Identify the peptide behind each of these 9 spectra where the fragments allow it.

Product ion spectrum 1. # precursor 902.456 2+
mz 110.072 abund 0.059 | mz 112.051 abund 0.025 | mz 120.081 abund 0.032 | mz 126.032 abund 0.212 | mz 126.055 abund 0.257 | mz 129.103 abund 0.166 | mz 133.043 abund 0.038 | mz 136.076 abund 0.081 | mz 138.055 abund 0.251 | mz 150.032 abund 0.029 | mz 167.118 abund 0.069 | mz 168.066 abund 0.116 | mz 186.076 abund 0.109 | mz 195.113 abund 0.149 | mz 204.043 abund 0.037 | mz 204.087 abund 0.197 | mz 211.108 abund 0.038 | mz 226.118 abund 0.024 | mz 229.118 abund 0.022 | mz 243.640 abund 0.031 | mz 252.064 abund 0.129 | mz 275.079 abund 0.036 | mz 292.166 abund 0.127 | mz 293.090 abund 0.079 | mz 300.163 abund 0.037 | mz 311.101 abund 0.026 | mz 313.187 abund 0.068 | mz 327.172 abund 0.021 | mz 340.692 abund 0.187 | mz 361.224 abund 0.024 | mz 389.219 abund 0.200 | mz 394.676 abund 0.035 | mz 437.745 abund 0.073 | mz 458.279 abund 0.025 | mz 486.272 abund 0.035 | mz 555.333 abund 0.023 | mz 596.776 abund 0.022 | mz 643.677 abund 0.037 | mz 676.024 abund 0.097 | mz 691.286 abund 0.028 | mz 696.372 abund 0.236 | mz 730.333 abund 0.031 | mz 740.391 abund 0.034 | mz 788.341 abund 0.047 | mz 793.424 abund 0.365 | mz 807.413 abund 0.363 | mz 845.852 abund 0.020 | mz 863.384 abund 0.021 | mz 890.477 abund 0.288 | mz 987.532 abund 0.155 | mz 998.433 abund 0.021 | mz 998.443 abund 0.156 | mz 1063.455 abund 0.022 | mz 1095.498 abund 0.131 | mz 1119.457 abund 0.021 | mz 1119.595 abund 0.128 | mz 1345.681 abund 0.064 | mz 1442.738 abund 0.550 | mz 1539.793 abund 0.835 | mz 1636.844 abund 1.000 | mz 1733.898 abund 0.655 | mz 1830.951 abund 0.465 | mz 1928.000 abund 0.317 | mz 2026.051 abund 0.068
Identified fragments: no assignments
Best match: none found

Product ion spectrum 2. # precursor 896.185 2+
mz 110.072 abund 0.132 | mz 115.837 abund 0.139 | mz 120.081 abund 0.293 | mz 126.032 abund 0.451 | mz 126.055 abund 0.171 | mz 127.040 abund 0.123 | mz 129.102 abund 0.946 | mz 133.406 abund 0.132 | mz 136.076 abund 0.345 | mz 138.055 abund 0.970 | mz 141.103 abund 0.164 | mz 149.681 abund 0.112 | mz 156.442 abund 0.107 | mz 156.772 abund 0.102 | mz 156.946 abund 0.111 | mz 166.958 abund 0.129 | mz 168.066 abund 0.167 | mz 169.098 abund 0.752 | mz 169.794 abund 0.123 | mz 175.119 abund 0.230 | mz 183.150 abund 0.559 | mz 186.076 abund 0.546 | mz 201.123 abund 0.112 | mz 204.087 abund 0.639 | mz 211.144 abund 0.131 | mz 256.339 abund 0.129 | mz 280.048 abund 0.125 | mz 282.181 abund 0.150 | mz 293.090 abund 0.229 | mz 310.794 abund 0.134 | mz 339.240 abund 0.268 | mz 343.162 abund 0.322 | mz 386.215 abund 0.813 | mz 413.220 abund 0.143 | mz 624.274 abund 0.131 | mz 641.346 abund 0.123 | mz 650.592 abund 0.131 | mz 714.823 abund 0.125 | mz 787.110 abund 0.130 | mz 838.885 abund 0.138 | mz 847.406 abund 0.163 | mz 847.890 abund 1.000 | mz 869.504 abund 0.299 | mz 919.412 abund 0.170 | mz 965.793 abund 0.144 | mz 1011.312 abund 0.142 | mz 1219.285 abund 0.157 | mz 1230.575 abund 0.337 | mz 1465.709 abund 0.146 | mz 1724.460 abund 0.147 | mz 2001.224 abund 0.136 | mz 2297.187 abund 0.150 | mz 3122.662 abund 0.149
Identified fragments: no assignments
Best match: none found

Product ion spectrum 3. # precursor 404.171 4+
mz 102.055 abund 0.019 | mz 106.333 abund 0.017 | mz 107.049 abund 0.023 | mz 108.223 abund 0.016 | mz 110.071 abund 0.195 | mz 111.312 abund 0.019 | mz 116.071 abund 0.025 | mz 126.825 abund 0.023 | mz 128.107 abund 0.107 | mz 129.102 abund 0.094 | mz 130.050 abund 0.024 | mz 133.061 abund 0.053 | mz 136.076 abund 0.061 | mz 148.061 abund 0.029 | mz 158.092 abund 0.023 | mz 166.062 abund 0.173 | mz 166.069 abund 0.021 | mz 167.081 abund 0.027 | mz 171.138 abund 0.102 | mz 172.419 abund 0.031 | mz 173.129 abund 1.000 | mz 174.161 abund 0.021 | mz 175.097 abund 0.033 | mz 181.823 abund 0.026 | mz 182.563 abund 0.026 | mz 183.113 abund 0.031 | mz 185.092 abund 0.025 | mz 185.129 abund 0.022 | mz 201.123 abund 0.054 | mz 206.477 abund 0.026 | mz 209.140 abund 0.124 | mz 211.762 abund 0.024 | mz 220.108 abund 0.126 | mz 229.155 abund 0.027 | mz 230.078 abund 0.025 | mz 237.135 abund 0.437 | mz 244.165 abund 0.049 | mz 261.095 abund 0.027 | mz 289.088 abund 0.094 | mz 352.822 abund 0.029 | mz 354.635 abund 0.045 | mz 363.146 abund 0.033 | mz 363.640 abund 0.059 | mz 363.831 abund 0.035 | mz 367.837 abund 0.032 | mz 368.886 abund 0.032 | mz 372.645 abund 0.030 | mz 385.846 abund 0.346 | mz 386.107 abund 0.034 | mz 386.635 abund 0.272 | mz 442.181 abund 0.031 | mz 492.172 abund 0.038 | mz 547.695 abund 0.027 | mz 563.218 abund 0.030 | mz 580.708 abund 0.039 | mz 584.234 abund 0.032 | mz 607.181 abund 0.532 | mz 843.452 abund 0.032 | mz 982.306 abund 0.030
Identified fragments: no assignments
Best match: unassigned

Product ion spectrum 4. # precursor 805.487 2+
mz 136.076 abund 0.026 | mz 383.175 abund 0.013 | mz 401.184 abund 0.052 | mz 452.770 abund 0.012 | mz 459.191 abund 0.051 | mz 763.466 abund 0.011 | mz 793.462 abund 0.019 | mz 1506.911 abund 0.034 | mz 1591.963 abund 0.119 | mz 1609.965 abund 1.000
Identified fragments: no assignments
Best match: no reliable match

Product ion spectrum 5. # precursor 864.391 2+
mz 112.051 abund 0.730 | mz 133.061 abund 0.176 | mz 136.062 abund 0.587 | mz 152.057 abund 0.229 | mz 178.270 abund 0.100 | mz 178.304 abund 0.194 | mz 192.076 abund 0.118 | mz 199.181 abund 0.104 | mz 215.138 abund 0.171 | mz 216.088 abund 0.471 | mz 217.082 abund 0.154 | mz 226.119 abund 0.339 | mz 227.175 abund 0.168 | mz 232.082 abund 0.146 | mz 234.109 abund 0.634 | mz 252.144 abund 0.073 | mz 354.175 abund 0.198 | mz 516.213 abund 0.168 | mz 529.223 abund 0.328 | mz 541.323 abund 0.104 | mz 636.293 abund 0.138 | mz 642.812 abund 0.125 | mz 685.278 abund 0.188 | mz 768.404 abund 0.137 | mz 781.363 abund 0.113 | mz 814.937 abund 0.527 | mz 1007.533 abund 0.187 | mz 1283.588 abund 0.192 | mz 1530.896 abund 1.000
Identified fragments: no assignments
Best match: none found

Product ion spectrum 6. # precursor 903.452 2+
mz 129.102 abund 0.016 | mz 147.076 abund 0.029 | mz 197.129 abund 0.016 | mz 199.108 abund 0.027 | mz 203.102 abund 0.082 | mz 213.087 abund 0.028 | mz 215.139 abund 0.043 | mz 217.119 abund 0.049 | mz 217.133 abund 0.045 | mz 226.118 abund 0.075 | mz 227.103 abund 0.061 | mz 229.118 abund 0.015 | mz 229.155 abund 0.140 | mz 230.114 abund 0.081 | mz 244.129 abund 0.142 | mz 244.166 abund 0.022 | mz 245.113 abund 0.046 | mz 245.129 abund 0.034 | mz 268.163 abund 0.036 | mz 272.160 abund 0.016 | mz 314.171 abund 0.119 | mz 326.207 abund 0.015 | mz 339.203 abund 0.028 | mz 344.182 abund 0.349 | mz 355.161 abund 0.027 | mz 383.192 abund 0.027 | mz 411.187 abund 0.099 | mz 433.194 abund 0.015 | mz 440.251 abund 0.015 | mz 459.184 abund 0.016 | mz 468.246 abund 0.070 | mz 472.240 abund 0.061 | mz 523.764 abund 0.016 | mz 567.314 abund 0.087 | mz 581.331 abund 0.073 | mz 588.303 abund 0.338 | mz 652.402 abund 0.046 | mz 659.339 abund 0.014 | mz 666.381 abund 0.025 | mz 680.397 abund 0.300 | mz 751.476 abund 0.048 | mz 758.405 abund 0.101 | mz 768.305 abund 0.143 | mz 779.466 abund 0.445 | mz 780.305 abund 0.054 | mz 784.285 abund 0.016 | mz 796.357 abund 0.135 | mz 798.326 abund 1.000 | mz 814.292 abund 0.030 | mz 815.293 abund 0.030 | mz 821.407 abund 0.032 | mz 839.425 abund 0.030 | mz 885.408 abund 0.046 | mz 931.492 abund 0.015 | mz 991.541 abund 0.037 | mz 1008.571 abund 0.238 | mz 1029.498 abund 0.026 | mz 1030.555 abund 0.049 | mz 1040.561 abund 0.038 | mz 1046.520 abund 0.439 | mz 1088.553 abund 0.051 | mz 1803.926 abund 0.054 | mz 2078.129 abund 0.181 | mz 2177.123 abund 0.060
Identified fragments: no assignments
Best match: unidentified

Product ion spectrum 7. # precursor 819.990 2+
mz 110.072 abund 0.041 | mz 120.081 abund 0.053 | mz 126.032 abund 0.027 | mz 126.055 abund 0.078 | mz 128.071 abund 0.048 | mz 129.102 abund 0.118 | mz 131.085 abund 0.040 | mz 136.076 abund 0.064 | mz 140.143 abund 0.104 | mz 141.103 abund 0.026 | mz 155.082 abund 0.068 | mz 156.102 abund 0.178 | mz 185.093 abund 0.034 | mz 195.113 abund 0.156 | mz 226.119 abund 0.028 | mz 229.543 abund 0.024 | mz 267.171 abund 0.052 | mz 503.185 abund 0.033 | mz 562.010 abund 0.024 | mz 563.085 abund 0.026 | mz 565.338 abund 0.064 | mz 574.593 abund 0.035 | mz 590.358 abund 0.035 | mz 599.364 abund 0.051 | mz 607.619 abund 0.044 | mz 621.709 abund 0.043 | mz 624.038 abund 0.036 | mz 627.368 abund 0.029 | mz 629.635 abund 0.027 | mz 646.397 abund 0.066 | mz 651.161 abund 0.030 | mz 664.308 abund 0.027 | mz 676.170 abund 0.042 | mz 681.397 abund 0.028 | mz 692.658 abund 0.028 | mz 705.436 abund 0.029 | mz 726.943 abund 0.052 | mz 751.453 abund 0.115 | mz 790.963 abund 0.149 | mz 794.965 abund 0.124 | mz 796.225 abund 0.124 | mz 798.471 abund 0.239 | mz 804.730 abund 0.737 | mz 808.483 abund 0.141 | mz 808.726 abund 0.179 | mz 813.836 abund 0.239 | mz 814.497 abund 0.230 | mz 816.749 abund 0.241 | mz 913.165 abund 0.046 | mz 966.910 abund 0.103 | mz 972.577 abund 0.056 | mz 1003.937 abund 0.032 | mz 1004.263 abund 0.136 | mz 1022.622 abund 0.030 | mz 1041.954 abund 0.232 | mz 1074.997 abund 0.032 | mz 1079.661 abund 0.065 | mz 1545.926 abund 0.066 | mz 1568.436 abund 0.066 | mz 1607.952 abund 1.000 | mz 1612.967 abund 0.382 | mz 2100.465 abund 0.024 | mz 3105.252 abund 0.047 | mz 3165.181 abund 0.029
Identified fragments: no assignments
Best match: unknown

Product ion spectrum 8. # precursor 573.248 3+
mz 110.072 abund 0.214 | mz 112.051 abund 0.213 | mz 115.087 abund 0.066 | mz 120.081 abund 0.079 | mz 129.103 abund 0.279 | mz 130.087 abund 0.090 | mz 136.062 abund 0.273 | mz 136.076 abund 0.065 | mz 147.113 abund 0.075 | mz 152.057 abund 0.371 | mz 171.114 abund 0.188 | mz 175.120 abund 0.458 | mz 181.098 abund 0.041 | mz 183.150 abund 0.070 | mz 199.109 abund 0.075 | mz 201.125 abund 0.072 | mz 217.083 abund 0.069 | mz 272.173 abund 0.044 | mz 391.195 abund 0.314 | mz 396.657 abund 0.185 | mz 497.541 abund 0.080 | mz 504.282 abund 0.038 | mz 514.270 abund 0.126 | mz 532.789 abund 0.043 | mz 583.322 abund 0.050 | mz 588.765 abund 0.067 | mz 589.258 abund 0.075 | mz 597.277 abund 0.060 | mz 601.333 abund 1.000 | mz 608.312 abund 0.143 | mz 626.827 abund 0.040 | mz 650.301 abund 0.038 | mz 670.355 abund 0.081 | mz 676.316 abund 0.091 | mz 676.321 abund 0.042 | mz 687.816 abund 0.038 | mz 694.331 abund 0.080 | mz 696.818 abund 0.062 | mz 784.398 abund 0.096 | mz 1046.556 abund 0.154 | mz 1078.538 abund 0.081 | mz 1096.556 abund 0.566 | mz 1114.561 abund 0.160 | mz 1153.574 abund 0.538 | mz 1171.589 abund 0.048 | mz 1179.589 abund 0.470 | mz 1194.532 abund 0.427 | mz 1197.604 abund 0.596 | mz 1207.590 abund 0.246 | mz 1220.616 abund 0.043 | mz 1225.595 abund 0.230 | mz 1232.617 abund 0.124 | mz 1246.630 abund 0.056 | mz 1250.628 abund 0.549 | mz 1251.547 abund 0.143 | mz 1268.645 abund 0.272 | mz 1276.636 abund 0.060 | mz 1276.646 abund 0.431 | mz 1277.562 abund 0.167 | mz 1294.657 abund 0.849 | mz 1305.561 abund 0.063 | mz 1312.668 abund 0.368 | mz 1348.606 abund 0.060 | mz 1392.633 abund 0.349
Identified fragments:
- 175.120: y1 +R
- 391.195: y3 +SE
- 504.282: y4 +I
- 601.333: y5 +P
- 497.541: y12³⁺
- 583.322: y5-H2O
- 670.355: y6-H3PO4
- 784.398: y7-H3PO4
- 514.270: y9-H3PO4²⁺
- 1114.561: y10-H3PO4
- 1194.532: y10-H2O
- 1392.633: y12-H3PO4
- 696.818: y12-H3PO4²⁺
Best match: GGIPT(ph)SSRNS(ph)PISER, moderate, 80% or GGIPTS(ph)SRNS(ph)PISER, very low, 15%
Localization is not certain.

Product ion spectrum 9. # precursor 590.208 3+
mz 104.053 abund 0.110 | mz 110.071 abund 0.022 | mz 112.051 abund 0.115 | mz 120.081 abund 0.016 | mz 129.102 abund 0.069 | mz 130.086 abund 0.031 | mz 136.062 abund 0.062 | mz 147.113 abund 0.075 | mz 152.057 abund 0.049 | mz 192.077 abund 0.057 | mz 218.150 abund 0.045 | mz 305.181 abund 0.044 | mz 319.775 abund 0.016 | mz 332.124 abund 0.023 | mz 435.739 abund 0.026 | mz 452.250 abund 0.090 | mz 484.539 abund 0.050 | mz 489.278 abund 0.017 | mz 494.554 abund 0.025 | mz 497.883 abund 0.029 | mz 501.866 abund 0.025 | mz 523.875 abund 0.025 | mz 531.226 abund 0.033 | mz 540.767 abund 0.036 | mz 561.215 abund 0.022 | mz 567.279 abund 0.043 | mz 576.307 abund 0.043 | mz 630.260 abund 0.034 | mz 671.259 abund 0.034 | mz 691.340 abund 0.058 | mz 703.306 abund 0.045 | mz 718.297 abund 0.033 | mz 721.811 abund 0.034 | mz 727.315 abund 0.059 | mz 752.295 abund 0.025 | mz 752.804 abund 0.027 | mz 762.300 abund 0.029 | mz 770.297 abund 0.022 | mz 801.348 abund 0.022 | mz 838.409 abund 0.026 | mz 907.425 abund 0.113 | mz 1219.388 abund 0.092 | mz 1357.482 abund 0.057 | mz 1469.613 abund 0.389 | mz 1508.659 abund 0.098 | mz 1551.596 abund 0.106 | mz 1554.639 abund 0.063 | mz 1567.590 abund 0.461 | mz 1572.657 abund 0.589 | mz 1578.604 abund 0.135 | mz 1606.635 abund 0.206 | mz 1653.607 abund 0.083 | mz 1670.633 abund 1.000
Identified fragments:
- 147.113: y1 +K
- 218.150: y2 +A
- 305.181: y3 +S
- 452.250: y4 +F
- 567.279: y5 +D
- 801.348: y7 +SM(ox)
- 1357.482: y11
- 129.102: y1-H2O
- 130.086: y1-NH3
- 630.260: y11-H3PO4²⁺
- 770.297: y13-H3PO4²⁺
- 1219.388: b10-H3PO4
- 104.053: immonium M
- 110.071: immonium H
- 120.081: immonium F
Best match: MS(ph)LHS(ph)HDSM(ox)DFSAK, moderate, 80% or MS(ph)LHSHDS(ph)M(ox)DFSAK, very low, 10%
Localization is not certain.

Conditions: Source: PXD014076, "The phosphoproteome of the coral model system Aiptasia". Taxon: Exaiptasia diaphana. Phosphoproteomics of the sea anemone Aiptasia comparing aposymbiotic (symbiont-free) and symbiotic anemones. The peptides result from digestion with trypsin. Multiply charged fragments may be listed at their singly charged m/z, since the data were charge-deconvoluted.